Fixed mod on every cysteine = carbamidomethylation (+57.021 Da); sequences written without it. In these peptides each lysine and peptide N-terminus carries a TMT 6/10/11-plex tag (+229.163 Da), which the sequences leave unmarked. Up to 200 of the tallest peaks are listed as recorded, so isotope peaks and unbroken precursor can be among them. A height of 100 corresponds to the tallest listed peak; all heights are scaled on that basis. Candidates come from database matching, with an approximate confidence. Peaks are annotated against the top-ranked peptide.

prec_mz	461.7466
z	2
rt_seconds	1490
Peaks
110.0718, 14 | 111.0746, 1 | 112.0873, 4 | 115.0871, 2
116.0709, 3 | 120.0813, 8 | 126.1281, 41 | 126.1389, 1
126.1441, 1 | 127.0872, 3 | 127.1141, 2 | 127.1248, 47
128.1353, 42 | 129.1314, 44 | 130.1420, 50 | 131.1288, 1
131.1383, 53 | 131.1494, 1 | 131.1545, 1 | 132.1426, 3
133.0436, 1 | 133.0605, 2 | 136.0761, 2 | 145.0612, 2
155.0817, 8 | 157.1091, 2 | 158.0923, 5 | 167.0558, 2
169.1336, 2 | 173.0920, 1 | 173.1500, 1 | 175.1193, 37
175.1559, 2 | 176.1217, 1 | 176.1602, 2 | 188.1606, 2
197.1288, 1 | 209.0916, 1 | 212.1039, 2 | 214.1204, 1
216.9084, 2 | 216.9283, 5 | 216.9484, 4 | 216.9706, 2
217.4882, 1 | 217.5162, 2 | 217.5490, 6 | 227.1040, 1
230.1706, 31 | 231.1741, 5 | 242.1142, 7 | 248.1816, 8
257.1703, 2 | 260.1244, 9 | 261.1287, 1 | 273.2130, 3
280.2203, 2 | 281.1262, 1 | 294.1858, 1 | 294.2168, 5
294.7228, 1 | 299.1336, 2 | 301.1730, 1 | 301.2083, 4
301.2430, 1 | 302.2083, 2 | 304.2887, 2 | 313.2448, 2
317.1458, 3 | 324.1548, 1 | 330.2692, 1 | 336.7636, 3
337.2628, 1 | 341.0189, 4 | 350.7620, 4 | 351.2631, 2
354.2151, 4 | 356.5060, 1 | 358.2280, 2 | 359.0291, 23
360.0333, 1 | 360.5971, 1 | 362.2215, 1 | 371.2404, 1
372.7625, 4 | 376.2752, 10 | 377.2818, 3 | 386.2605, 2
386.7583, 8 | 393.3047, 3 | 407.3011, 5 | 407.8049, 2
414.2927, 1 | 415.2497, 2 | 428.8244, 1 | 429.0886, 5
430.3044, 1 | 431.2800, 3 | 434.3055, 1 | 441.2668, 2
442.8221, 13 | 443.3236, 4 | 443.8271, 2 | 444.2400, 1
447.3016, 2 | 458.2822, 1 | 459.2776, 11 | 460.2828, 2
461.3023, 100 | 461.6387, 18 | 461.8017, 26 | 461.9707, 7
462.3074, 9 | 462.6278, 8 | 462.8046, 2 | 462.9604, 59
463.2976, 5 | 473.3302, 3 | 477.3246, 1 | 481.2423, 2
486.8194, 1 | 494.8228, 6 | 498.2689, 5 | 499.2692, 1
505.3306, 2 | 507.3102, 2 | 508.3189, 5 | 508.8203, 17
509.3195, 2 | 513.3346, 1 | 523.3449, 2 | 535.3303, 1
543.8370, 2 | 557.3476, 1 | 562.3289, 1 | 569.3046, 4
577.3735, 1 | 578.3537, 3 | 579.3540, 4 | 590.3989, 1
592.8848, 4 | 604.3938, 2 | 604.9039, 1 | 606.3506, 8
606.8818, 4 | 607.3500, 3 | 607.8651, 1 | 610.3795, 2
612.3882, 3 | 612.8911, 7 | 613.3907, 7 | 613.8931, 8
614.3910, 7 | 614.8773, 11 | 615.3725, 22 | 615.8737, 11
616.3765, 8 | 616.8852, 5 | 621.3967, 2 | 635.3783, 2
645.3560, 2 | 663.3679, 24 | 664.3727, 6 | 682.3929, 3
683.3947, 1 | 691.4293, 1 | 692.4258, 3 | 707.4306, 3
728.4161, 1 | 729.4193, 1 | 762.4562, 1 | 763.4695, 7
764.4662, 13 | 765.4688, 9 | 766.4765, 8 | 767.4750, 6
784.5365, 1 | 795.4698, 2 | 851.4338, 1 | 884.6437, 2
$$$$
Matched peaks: 260.1244 = y3, 317.1458 = y4, 301.2083 = b1, 358.2280 = b2, 459.2776 = b3, 606.3506 = b4, 663.3679 = b5, 145.0612 = y2-H2O, 242.1142 = y3-H2O, 299.1336 = y4-H2O, 441.2668 = b3-H2O, 645.3560 = b5-H2O, 273.2130 = a1, 431.2800 = a3, 578.3537 = a4, 120.0813 = immonium F, 230.1706 = tag ion, 126.1281 = tag reporter, 127.1248 = tag reporter, 128.1353 = tag reporter, 129.1314 = tag reporter, 130.1420 = tag reporter, 131.1383 = tag reporter, 131.1494 = tag reporter, 132.1426 = tag reporter 13C, 231.1741 = tag ion 13C, 261.1287 = y3 13C, 302.2083 = b1 13C, 460.2828 = b3 13C, 607.3500 = b4 13C, 664.3727 = b5 13C
First choice: AGTFGPGS
Match confidence: 0.95
PTMs: only the fixed ones
Error: +3.0 ppm
Protein: Trafficking protein particle complex subunit 4 (Trappc4, Q69BT7)
Residues: 212-219
Observed mass: 921.479 Da
Residues the ladder does not order: P6-S8

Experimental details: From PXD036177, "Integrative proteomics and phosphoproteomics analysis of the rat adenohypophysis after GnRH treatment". This sample is of Rattus norvegicus origin. Conditions of this sample: material: adenohypophysis; multiplexed conditions: negative control and GnRH (gonadorelin) treated. Enzyme: trypsin. Mass spectrometer Q Exactive HF, fragmentation HCD.